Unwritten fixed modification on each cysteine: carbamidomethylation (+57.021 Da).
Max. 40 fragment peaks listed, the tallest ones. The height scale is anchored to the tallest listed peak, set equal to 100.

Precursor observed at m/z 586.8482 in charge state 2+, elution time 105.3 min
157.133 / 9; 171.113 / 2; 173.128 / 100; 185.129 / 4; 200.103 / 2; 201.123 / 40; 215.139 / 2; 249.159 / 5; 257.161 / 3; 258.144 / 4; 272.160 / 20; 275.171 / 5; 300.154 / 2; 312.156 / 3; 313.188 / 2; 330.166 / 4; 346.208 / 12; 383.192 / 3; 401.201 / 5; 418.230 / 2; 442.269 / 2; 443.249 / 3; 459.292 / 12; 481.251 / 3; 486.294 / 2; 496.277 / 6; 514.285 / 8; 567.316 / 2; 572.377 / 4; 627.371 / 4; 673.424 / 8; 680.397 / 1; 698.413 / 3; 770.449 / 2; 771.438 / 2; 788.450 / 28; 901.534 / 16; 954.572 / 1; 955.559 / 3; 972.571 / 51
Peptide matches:
1) TVAIDTILAQK, 0.99
Formula: C52H93N13O17 | Precursor error: +0.5 ppm | Matched intensity: 88% | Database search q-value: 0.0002 | From protein: ATP synthase subunit alpha (atpA, O66907) | Protein positions: 178-188 | Protein's organism: Aquifex aeolicus | Observed mass: 1171.682 Da | Termini: one end was not made by the enzyme | Order not shown by the fragments: T1-V2, Q10-K11
Fragment ions: 173.13 (a2), 972.57 (y9), 201.12 (b2), 788.45 (y7), 272.16 (b3), 901.53 (y8), 346.21 (y3), 459.29 (y4), 157.13 (int. AI-CO), 673.42 (y6), 401.20 (int. AIDT), 275.17 (y2), 330.17 (int. IDT), 572.38 (y5), 258.14 (y2-NH3), 185.13 (int. AI), 443.25 (int. IDTI), 312.16 (int. IDT-H2O), 257.16 (y2-H2O), 300.15 (int. AID), 171.11 (int. VA), 215.14 (int. TI), 200.10 (int. AQ), 313.19 (int. LAQ), 442.27 (y4-NH3)

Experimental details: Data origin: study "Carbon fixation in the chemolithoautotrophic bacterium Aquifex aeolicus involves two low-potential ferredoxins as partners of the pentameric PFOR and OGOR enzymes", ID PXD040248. The analysed material came from Aquifex aeolicus. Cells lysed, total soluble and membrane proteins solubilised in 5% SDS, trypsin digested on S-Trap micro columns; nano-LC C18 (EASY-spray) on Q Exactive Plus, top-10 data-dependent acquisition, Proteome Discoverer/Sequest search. Conditions of this sample: strain: VF5; material: cells; medium: SME mineral medium with thiosulfate under H2/CO2; time: late exponential phase; extract: total protein extract (5% SDS), S-Trap digestion. Cleaved with trypsin. Method used for fragmentation: HCD.